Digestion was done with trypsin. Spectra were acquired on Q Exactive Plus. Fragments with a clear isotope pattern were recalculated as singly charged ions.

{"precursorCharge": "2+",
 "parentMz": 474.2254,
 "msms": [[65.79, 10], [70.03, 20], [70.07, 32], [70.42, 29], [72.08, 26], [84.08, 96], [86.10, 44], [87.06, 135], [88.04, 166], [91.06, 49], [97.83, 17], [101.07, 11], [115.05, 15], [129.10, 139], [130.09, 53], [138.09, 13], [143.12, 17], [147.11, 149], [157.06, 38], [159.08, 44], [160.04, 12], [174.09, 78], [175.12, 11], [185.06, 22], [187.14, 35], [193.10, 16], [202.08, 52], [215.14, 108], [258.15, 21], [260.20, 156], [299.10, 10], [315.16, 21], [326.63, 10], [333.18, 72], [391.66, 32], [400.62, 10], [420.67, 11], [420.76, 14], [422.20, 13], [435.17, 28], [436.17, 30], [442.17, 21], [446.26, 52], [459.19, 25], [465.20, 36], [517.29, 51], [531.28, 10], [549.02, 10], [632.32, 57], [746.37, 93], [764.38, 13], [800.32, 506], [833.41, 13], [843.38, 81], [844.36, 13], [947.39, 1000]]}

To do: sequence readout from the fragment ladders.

The precursor appears at m/z 474.2254 with charge 2+; its neutral mass is 946.436 Da.

y ions in order from the C-terminus, measured from water plus a proton (19.018):
y1 147.11: +128.09 = K
y2 333.18: +186.07 = E(+57.02)
y3 446.26: +113.08 = L/I
y4 517.29: +71.03 = A
y5 632.32: +115.03 = D
y6 746.37: +114.05 = N
y7 833.41: +87.04 = S
What is left from the last y ion to MH+: 114.03 = N

Peptide: NSNDALE[Carbamidomethyl]K | calculated mass: 946.436 Da. Note that the steps do not separate L from I.

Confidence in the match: 90%
Ions assigned:
88.04	D immonium
147.11	y1
129.10	y1-H2O
87.06	a1
84.08	K-NH3 immonium
746.37	y6
174.09	a2
333.18	y2
632.32	y5
130.09	y1-NH3
202.08	b2
446.26	y3
517.29	y4
86.10	L/I immonium
185.06	b2-NH3
315.16	y2-H2O
833.41	y7
299.10	b3-NH3